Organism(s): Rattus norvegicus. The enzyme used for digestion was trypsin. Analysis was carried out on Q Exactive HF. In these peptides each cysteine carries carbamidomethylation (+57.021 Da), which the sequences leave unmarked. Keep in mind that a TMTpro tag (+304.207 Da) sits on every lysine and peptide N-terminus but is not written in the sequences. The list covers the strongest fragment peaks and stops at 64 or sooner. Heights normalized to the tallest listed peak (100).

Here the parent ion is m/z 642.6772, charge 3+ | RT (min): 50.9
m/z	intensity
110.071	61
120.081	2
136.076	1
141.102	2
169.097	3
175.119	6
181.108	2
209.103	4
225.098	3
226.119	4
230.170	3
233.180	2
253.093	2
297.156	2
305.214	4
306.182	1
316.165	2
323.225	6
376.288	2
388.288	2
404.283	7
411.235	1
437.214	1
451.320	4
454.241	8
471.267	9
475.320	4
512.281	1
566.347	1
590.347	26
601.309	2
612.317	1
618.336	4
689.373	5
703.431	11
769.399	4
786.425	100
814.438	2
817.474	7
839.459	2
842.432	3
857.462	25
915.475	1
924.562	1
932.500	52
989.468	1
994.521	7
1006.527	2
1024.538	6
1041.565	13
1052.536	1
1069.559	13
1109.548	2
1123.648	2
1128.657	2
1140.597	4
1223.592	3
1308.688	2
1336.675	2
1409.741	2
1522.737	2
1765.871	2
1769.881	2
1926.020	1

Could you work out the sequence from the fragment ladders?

The neutral mass calculated from the precursor m/z 642.6772 and charge 3+ is 1925.010 Da.

y-ion series, C-terminus onward, starting at 19.018 (water plus a proton):
y1 175.119: +156.101 = R
y? 471.267: +296.148 = a gap of unknown composition
y? 618.336: +147.069 = F
y? 689.373: +71.037 = A
y? 786.425: +97.052 = P
y? 857.462: +71.037 = A
y? 994.521: +137.059 = H
y? 1109.548: +115.027 = D
y? 1223.592: +114.044 = N
y? 1336.675: +113.083 = L/I
y? 1522.737: +186.062 = possibly W, or A + D, or E + G
Step from the last y ion to MH+: 403.28 = V with the terminal +304.21

With a proton (1.007) as the starting point, the b ladder from the N-terminus reads:
b1 404.283: +403.276 = V with the terminal +304.21
b2 475.320: +71.037 = A
b3 590.347: +115.027 = D
b4 703.431: +113.084 = L/I
b5 817.474: +114.043 = N
b6 932.500: +115.026 = D
b7 1069.559: +137.059 = H
b8 1140.597: +71.038 = A
b10 1308.688: +168.091 = possibly A + P

Result: VADLNDHAPAF[gap 296.148]R, incomplete where a mass is shown. Leu and Ile weigh the same, so both are written L.

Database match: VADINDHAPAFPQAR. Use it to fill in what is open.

PQA accounts for the 296.148 gap (calc. 296.148).
Whole peptide: calculated 1925.008 Da, measured 1925.010.

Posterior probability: 99%
Peak labels: 175.119 = y1, 471.267 = y4, 618.336 = y5, 689.373 = y6, 786.425 = y7, 857.462 = y8, 994.521 = y9, 1109.548 = y10, 1223.592 = y11, 1336.675 = y12, 1522.737 = y14, 404.283 = b1, 475.320 = b2, 590.347 = b3, 703.431 = b4, 817.474 = b5, 932.500 = b6, 1069.559 = b7, 1140.597 = b8, 1308.688 = b10, 454.241 = y4-NH3, 601.309 = y5-NH3, 769.399 = y7-NH3, 915.475 = b6-NH3, 1052.536 = b7-NH3, 376.288 = a1, 1041.565 = a7, 1926.020 = prec, 141.102 = int. AP-CO, 169.097 = int. AP, 181.108 = int. HA-CO, 209.103 = int. HA, 225.098 = int. DH-CO, 226.119 = int. PQ, 253.093 = int. DH, 297.156 = int. PQA, 316.165 = int. PAF, 612.317 = int. PAFPQA, 110.071 = H immonium, 120.081 = F immonium, 305.214 = tag ion